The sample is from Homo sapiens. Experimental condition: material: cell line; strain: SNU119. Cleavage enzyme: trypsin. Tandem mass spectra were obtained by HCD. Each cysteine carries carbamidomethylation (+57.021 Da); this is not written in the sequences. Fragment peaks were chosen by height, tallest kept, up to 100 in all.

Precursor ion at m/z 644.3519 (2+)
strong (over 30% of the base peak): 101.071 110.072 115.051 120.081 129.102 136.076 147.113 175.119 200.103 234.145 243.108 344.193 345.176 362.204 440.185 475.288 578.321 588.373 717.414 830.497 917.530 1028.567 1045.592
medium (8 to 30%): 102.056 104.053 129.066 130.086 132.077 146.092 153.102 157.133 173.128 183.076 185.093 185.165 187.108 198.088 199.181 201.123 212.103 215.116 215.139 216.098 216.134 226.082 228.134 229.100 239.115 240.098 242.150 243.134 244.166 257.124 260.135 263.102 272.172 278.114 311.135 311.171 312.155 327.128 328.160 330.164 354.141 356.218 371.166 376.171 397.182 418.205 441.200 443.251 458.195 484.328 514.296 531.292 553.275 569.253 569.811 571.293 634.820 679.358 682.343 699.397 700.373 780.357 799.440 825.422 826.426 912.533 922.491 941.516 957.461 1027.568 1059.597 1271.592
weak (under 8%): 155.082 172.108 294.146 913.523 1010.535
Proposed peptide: [Carbamyl]-AQQSLELIQSK
Match confidence: secure
Modifications: carbamylation on the N-terminus; Calculated monoisotopic mass: 1286.6830 Da; Mass error: +4.8 ppm; Matched intensity: 60%; Source protein: Kinectin (KTN1, Q86UP2); Observed mass: 1286.689 Da; Order not shown by the fragments: none
Peaks accounted for: y8 = 917.53, imm(Q) = 101.07, y6 = 717.41, y4 = 475.29, y3 = 362.20, y2 = 234.15, y5 = 588.37, b2 = 243.11, y9 = 1045.59, y1 = 147.11, y1-18 = 129.10, y7 = 830.50, y10-18^2+ = 578.32, y3-18 = 344.19, y3-17 = 345.18, b1 = 115.05, y9-17 = 1028.57, b4-18 = 440.19, y1-17 = 130.09, int. QQ = 257.12, int. LE = 243.13, int. QS = 216.10, int. SLEL = 443.25, b5-18 = 553.28, b3 = 371.17, b4 = 458.20, y9-18^2+ = 514.30, imm(E) = 102.06, int. SL = 201.12, int. QS-18 = 198.09, b2-17 = 226.08, y6-18 = 699.40, int. SLE = 330.16, int. SL-28 = 173.13, int. LE-28 = 215.14, int. LEL = 356.22, int. IQ = 242.15, int. SLE-18 = 312.16, y2-18 = 216.13, b3-17 = 354.14, a2 = 215.12